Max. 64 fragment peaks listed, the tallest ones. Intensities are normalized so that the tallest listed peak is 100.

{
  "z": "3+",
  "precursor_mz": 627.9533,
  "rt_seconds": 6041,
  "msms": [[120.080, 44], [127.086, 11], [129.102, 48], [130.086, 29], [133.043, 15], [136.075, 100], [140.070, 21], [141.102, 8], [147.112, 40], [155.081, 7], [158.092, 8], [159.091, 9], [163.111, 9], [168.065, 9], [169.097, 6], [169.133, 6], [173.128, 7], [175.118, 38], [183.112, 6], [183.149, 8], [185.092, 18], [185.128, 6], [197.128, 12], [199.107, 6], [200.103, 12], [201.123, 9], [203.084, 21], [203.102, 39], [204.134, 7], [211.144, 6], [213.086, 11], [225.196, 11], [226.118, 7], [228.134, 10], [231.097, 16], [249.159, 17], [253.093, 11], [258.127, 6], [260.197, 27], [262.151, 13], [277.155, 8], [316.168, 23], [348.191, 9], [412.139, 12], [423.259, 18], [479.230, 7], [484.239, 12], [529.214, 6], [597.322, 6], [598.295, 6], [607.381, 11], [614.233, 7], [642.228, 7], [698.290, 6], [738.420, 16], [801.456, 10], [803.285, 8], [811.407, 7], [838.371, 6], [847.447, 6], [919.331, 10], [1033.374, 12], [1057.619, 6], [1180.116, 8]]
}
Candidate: [Delta:H(2)C(2)]-ITENIGC[Carbamidomethyl]VMTGMTADSR (35%); else other (65%)
Measured neutral mass: 1880.838 Da
Fragment assignments: 133.043 (imm(C(cam))); 158.092 (y1-NH3); 175.118 (y1); 262.151 (y2); 484.239 (b4); 597.322 (b5); 838.371 (y8)

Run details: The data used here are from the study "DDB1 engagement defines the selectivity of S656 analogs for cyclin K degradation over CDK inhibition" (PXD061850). Sampled organism(s): Homo sapiens. Sample details: strain: OCI-AML5; material: cells. The proteins underwent trypsin digestion. Instrument: Q Exactive HF (fragmentation by HCD).